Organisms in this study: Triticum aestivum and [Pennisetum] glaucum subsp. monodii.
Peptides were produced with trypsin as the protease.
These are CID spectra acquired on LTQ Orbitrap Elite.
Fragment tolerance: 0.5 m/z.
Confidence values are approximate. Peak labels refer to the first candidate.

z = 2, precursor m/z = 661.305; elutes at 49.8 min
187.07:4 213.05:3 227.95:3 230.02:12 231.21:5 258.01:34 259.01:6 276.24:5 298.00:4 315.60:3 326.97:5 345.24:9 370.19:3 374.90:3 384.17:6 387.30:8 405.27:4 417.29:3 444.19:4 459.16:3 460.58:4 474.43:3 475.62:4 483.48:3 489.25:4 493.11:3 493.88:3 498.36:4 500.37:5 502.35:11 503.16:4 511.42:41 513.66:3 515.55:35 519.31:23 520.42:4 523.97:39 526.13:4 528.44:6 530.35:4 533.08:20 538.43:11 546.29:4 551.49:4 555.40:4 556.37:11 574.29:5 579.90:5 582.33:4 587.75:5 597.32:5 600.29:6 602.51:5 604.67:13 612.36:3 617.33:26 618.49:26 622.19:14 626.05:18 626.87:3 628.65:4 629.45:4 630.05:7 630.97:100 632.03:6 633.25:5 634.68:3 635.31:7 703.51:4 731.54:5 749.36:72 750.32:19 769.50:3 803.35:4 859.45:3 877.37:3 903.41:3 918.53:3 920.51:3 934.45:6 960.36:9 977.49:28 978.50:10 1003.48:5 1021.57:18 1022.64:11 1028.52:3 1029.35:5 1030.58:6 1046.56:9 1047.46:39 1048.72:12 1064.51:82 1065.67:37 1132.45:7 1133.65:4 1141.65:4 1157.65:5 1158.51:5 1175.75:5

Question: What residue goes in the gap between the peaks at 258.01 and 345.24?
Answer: Difference 87.23, in line with serine (S) (residue mass 87.03).

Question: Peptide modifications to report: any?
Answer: Yes. To be listed: carbamylation on K5.

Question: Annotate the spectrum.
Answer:
mz,ion
230.02,a2
258.01,b2
276.24,y2
345.24,b3
384.17,b4-H2O
387.30,y3-H2O
405.27,y3
519.31,y4
520.42,y4 isotope
523.97,b9++ or y9-H2O++
533.08,y9++
556.37,b5-NH3
626.05,y10++
749.36,y6
750.32,y6 isotope
803.35,b7
903.41,y7-NH3
920.51,y7
960.36,y8-NH3
977.49,y8
978.50,y8 isotope
1028.52,b9-H2O
1046.56,b9
1047.46,y9-NH3
1064.51,y9
1065.67,y9 isotope

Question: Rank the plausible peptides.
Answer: AWSGK(+43.01)TENEEK
Match confidence: 90%

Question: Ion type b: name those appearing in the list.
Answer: b2, b3, b7 and b9.

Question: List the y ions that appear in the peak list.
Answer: y2, y3, y4, y6, y7, y8, y9 and y10.

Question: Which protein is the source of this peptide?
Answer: Fructose-bisphosphate aldolase (FBA15, A0A9R1K2Y8, Triticum aestivum), residues 307 to 317 (not unique: other genes encoding it, 6).